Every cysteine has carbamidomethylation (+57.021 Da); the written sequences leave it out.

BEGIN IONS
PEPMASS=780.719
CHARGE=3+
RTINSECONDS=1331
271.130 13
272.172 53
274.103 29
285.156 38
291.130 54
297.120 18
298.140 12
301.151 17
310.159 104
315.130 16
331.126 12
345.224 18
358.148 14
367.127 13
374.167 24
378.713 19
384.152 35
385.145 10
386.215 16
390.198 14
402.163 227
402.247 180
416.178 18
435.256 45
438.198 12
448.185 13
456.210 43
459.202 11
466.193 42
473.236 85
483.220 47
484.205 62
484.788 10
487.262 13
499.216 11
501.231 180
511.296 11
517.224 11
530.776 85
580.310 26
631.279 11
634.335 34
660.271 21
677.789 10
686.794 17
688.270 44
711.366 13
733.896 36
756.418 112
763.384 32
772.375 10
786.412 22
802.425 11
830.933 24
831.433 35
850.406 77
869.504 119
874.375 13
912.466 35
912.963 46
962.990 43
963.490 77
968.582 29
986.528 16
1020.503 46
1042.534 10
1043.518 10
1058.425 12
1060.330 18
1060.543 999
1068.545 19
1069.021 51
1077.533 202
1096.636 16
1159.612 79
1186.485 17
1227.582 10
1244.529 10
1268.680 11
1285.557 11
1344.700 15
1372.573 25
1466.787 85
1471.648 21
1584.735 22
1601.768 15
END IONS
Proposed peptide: SVNDTYGHPTGDQVLK(+226.08)GVAR
Match confidence: 0.90
Modifications: biotinylation on K16
Formula: C100H158N30O33S
Calculated monoisotopic mass: 2339.1328 Da
Intensity explained: 40%
Bonds covered: 14 of 19
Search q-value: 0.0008
Observed mass: 2339.135 Da
Assignments: 402.163 int. TGDQ, 1077.533 y18^2, 402.247 y4, 869.504 y6, 756.418 y5, 1466.787 y12, 963.490 y16^2 M+1, 1069.021 y18-NH3^2, 1020.503 y17^2, 912.963 y15^2 M+1, 435.256 y6^2, 962.990 y16^2, 733.896 y12^2, 912.466 y15^2, 831.433 y14^2 M+1, 274.103 int. TGD, 968.582 y7, 1372.573 b13, 830.933 y14^2, 1584.735 b15, 1471.648 b14, 378.713 y5^2, 416.178 b4, 345.224 y3, 686.794 b13^2, 301.151 b3, 1096.636 y8, 874.375 b8, 331.126 int. NDT, 459.202 int. TYGH, 802.425 y13^2, 517.224 b5, 499.216 b5-H2O, 1268.680 y10, 1244.529 b12, 484.788 y7^2, 677.789 b13-H2O^2

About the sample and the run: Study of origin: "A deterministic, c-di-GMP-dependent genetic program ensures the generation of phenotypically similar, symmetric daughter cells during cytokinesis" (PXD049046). This sample is of Myxococcus xanthus origin. Recorded for this sample: material: cells; treatment: biotin 100 µM and cephalexin 35 µg/ml; time: 4 h; medium: 1% CTT liquid medium; extract: streptavidin enrichment of biotinylated proteins, on-bead tryptic digest. The proteins were cleaved with trypsin. Data were collected with HCD fragmentation on Orbitrap Exploris 480.